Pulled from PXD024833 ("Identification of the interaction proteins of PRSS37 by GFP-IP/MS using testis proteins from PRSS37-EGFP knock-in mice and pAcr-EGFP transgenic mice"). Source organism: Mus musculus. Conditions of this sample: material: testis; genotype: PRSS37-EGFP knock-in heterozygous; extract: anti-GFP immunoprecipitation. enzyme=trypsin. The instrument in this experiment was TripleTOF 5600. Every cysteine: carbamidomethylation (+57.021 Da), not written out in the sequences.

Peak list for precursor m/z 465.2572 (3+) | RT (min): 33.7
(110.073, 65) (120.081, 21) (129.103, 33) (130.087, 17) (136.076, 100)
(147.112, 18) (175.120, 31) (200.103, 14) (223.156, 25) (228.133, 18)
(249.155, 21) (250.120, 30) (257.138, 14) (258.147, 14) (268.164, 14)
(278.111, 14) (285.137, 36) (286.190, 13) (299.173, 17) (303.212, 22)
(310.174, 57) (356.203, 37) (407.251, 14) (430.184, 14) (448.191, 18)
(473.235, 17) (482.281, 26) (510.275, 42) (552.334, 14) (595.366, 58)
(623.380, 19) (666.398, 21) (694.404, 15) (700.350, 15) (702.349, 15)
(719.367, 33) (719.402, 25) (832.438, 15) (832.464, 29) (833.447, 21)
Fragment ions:
m/z 147.112: y1
m/z 310.174: y2
m/z 473.235: y3
m/z 200.103: b2
m/z 356.203: b3
m/z 510.275: b5
m/z 694.404: b7
m/z 129.103: y1-18
m/z 130.087: y1-17
m/z 482.281: a5
m/z 666.398: a7
m/z 268.164: internal-PGL
m/z 299.173: internal-ALN
m/z 136.076: imm Y
Ranked matches: {"AQRPGLALNYYK": 0.99}
Calculated monoisotopic mass: 1392.7514 Da
Precursor error: -1.2 ppm
Bond coverage: 7 of 11
Protein: Intraflagellar transport protein 172 homolog (Ift172, Q6VH22)
Neutral mass: 1392.750 Da
Order taken from the database: A1-Q2, P4-G5, L6-A7, L8-N9